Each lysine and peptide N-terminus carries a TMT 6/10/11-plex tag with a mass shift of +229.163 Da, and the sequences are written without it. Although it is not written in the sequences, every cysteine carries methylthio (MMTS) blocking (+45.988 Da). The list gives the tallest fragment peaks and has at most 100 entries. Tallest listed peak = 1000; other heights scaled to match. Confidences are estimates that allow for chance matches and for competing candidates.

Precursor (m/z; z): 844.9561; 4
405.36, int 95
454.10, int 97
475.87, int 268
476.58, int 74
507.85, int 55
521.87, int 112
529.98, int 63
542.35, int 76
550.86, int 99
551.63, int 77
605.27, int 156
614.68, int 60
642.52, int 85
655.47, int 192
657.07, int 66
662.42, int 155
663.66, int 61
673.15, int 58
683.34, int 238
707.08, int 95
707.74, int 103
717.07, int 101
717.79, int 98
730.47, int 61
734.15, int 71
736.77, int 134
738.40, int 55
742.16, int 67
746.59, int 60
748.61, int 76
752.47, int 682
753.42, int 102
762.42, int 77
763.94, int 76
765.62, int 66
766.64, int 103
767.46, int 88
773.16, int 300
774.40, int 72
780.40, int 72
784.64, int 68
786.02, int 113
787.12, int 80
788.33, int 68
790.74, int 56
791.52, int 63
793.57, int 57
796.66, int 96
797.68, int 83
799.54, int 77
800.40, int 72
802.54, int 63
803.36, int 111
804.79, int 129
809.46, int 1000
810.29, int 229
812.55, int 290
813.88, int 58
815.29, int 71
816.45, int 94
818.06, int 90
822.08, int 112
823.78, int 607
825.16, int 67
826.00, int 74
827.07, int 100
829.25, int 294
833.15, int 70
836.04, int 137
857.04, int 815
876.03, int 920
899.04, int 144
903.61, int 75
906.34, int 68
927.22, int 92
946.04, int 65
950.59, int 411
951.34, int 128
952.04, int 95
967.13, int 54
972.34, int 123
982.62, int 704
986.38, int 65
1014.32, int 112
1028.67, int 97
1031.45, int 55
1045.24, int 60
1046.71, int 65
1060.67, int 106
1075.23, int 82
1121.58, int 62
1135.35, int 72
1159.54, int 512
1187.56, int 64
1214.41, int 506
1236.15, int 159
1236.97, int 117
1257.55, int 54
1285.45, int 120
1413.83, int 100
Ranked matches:
- GPTGPIGPPGPAGQP(+15.99)GDKGEGGAPGLP(+15.99)GIAGPR, 0.35
Neutral mass: 3375.795 Da
Marked peaks:
683.34 → y7
796.66 → y8 +L
950.59 → y10 +PG
475.87 → y10(2+)
982.62 → y19(2+)
655.47 → y19(3+)
1046.71 → y20(2+) +Q
1075.23 → y21(2+) +G
1159.54 → y23(2+) +PA
1187.56 → y24(2+) +G
1236.15 → y25(2+) +P
857.04 → y26(3+) +P
876.03 → y27(3+) +G
542.35 → b4
752.47 → b6 +PI
809.46 → b7 +G
1060.67 → b10 +PPG
1413.83 → b14
1028.67 → b18(2+)
1121.58 → b20(2+) +GE
1214.41 → b23(2+) +GGA
791.52 → b7-H2O
753.42 → b6+i
810.29 → b7+i

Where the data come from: The sample comes from Homo sapiens. Digestion of the proteins employed trypsin. Measured on Orbitrap Fusion Lumos (CID). Low-resolution MS/MS; allow 0.5 m/z on fragment masses.